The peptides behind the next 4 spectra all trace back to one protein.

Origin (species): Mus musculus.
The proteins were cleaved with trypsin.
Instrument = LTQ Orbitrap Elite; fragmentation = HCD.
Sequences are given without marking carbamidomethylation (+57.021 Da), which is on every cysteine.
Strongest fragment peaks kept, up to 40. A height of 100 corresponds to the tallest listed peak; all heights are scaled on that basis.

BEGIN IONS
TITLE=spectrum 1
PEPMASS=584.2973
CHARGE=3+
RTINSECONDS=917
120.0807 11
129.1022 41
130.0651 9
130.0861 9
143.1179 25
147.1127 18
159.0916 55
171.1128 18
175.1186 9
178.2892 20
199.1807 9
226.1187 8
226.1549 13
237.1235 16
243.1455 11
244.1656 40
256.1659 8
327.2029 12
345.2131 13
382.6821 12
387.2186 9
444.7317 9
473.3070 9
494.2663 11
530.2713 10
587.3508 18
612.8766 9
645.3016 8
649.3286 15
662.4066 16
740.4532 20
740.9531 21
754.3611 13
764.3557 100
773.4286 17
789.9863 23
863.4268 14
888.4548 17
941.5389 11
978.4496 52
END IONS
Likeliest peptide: TYRIDDVDWNKTPK, 99%
Annotation:
  764.3557 b6
  159.0916 imm(W)
  978.4496 b8
  129.1022 y1-H2O
  244.1656 y2
  147.1127 y1
  587.3508 y5
  773.4286 y6
  888.4548 y7
  237.1235 a2
  649.3286 b5
  863.4268 b7
  754.3611 b12 2+
  345.2131 y3
  226.1549 y2-H2O
  382.6821 b6 2+
  327.2029 y3-H2O
  494.2663 y8 2+
  243.1455 int. NK
  530.2713 int. WNKT
  387.2186 y6 2+
  473.3070 y4
  444.7317 y7 2+
  130.0861 y1-NH3

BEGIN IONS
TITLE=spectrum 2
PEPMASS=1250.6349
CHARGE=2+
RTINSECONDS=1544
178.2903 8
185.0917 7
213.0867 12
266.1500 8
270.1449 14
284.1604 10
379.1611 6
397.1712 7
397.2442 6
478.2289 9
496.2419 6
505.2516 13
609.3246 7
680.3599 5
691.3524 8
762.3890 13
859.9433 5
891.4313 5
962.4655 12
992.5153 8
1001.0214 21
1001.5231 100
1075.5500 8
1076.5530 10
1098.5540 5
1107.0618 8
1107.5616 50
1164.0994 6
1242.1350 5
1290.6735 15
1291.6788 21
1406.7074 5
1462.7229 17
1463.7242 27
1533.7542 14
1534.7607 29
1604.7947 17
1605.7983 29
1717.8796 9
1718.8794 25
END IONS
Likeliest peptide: SSLPDPSVLAAGDSKLAEASVGWSR, 99%
Annotation:
  1605.7983 y16 isotope
  1463.7242 y14 isotope
  1001.0214 y20 2+
  1291.6788 y12 isotope
  1462.7229 y14
  1604.7947 y16
  1290.6735 y12
  270.1449 b3-H2O
  1533.7542 y15
  505.2516 y4
  762.3890 y7
  962.4655 y9
  1076.5530 y10 isotope
  284.1604 int. PSV
  1717.8796 y17
  1075.5500 y10
  691.3524 y6
  266.1500 int. PSV-H2O
  1107.0618 y22 2+
  992.5153 y20-NH3 2+
  397.1712 int. PDPS
  609.3246 int. PDPSVL
  397.2442 int. PSVL
  496.2419 int. PDPSV
  891.4313 y8
  1242.1350 precursor-NH3 2+
  1098.5540 y22-NH3 2+

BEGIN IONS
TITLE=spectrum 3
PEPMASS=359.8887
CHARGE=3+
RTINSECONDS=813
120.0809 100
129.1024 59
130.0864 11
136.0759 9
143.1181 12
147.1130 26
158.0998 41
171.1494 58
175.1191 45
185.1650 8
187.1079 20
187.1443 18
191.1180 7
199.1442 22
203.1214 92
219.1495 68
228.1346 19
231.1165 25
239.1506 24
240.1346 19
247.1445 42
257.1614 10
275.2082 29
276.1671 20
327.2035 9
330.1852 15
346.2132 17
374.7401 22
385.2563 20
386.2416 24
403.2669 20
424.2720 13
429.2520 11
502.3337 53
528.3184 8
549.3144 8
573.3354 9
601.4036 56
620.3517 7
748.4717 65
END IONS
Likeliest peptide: MVVFVVQKK, 99%
Annotation:
  120.0809 imm(F)
  203.1214 a2
  219.1495 int. VF-CO
  748.4717 y6
  129.1024 y1-H2O
  171.1494 int. VV-CO
  601.4036 y5
  502.3337 y4
  247.1445 int. VF
  275.2082 y2
  147.1130 y1
  231.1165 b2
  386.2416 y3-NH3
  374.7401 y6 2+
  199.1442 int. VV
  385.2563 y3-H2O
  403.2669 y3
  228.1346 int. VQ
  346.2132 int. VVF
  330.1852 b3
  424.2720 y7 2+
  130.0864 y1-NH3
  257.1614 int. QK
  327.2035 int. VVQ

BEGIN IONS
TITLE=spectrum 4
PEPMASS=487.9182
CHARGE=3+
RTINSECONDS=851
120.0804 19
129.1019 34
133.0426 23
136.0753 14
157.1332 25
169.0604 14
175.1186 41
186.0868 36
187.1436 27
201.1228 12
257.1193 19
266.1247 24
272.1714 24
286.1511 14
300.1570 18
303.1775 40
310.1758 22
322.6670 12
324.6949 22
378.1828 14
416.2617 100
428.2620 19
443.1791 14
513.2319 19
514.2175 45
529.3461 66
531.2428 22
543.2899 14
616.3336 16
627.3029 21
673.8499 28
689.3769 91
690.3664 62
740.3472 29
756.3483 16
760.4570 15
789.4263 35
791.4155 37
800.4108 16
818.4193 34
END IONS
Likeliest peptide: QHHGALECLLQR, 99%
Annotation:
  416.2617 y3
  689.3769 y5
  529.3461 y4
  514.2175 b5-NH3
  175.1186 y1
  303.1775 y2
  818.4193 y6
  266.1247 b2
  133.0426 imm(C(cam))
  531.2428 b5
  627.3029 b6-NH3
  257.1193 b5-H2O 2+
  513.2319 b5-H2O
  800.4108 y6-H2O
  756.3483 b7-NH3
  443.1791 b4-NH3
  378.1828 b7-H2O 2+
  286.1511 y2-NH3
  322.6670 b6 2+

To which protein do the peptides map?
Piwi-like protein 2 (Piwil2, Q8CDG1).

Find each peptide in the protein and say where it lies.
SSLPDPSVLAAGDSKLAEASVGWSR (116-140), TYRIDDVDWNKTPK (424-437), QHHGALECLLQR (525-536), MVVFVVQKK (845-853).

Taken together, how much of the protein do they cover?
They account for 60 of the protein's 971 residues (6%).